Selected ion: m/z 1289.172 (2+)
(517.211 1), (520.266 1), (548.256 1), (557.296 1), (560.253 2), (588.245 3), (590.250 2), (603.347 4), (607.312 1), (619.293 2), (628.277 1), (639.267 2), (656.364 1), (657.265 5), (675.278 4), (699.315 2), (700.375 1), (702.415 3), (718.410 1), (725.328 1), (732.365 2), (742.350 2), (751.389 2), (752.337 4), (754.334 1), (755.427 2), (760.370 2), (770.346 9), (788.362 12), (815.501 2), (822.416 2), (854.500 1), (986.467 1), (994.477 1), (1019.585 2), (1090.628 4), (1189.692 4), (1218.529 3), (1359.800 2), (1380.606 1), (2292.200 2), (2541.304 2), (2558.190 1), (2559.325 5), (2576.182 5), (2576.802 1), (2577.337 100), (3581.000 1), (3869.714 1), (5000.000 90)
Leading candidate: EGVC(+57.02)AASLPTTMGIVAGFLVQNTLK [0.99]
Modified residues: carbamidomethylation on C4
Formula: C113H189N29O35S2
Intensity explained: 53%
Bonds covered: 13 of 24
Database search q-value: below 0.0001
Residues whose order the peaks leave open: E1-V3, C4-A5, P9-T10, T11-M12, G13-I14, G17-F18, Q21-K25
Fragment matches:
517.211  b5
560.253  a6
588.245  b6
603.347  y5
657.265  b7-18
675.278  b7
702.415  y6
760.370  a8
770.346  b8-18
788.362  b8
815.501  y7
986.467  b10
1019.585  y9
1090.628  y10
1189.692  y11
1359.800  y13
2292.200  y22
2577.337  p

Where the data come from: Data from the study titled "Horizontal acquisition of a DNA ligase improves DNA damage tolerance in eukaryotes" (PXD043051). Taxon: Adineta vaga. Recorded for this sample: material: whole animal soluble protein extract. Proteins were cut into peptides with trypsin. MS instrument: timsTOF Pro.